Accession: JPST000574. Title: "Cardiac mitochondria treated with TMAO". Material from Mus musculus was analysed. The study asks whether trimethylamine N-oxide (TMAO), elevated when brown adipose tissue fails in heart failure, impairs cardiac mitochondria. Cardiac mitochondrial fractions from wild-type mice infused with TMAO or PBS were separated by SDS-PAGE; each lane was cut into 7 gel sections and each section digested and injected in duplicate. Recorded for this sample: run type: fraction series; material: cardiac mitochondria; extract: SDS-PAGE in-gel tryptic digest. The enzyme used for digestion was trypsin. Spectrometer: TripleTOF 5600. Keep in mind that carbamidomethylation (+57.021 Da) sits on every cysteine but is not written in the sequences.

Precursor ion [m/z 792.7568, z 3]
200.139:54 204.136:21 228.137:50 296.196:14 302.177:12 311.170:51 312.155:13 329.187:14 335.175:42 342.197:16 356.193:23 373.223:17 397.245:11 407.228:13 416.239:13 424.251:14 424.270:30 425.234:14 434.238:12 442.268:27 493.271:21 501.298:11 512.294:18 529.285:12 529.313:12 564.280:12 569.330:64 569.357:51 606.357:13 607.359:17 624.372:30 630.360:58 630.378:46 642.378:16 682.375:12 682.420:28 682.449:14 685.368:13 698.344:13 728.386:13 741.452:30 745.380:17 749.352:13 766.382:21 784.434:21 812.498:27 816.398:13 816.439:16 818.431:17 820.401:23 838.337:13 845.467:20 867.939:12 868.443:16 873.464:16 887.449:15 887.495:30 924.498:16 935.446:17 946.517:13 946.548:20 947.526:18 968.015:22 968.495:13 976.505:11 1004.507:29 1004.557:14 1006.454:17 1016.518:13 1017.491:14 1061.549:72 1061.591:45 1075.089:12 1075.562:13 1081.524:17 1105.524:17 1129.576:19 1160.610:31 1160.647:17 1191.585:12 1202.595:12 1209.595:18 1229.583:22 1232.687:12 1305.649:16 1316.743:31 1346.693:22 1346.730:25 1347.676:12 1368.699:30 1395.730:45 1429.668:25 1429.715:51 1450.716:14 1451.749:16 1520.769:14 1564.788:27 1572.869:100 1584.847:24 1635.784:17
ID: NITLSLVANPSHLEAADPVVMGK (secure, 99%)
Modifications: none
Elemental formula: C104H174N28O33S
Explained intensity: 35%
Bonds covered: 17 of 22
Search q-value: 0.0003
Protein match: 2-oxoglutarate dehydrogenase complex component E1 (Ogdh, Q60597)
Organism: Mus musculus
Precursor neutral mass: 2375.249 Da
Labelled peaks: 200.139: a2 | 204.136: y2 | 228.137: b2 | 296.196: internal-PVV | 302.177: internal-TLS | 311.170: b3-H2O | 312.155: b3-NH3 | 329.187: b3 | 335.175: y3 | 416.239: y4-H2O | 424.251: b4-H2O | 425.234: b4-NH3 | 434.238: y4 | 442.268: b4 | 501.298: a5 | 529.285: b5 | 564.280: internal-PSHLE | 624.372: b6-H2O | 630.360: y6 | 642.378: b6 | 728.386: y7-NH3 | 741.452: b7 | 745.380: y7 | 812.498: b8 | 816.439: y8 | 818.431: y16 2+ | 867.939: y17 2+ | 868.443: y17 2+ M+1 | 887.449: y9 | 924.498: y18 2+ | 968.015: y19 2+ | 1016.518: y10 | 1075.089: y21 2+ | 1129.576: y11 | 1450.716: y14 | 1564.788: y15 | 1635.784: y16